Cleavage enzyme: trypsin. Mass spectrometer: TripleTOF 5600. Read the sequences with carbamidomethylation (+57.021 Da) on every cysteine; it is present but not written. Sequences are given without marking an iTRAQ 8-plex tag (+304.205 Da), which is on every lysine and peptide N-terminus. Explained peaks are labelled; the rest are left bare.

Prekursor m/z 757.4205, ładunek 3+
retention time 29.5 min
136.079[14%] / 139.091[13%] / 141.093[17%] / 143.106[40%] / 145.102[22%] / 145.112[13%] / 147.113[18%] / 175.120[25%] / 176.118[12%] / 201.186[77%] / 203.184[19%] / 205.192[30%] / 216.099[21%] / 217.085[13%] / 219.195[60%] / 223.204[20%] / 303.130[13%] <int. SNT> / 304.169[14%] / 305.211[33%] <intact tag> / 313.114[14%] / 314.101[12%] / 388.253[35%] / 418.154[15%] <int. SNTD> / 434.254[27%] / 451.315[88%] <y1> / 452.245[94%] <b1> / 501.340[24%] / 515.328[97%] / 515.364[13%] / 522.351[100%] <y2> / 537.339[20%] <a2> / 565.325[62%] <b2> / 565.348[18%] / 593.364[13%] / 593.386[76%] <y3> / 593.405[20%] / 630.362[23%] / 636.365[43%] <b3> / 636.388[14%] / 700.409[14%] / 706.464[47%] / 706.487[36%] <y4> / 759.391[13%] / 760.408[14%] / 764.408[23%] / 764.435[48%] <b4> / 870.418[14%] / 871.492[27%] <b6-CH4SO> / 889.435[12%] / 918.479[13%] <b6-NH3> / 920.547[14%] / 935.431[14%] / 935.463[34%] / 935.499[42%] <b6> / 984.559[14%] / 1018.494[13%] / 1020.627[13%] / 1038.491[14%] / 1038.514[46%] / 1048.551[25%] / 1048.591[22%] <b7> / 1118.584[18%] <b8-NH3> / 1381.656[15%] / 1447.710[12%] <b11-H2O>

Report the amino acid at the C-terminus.
It is lysine (K).

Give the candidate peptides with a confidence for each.
M(ox)IAQGNLSNTDVLAAK
Estimated confidence: high

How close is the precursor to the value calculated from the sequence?
Referenced to the computed m/z of 757.4260, the error is -7.2 ppm.